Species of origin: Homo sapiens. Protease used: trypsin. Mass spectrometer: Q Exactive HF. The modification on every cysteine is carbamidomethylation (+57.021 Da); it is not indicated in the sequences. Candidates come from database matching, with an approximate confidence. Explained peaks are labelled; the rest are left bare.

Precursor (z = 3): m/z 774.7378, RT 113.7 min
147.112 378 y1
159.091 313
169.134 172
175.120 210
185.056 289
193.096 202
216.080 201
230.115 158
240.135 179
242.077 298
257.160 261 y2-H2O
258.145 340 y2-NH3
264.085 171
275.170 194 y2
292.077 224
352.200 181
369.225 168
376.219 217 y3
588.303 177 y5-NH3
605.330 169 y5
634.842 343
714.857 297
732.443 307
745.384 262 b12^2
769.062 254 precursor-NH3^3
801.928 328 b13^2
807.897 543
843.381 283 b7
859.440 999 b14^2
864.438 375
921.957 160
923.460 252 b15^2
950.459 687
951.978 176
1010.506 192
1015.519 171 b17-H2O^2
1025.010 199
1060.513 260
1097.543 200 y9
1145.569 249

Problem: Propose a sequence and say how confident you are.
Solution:
1. RLEEEADRLITYLDQTTQK (near certain)

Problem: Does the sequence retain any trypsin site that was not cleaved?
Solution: The sequence shows 2: after R1 and R8.

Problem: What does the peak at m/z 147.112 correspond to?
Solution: The identity of the m/z 147.112 peak is y1: the last residue (K), charge 1+.

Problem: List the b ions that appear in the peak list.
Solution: b7, b12, b13, b14 and b15.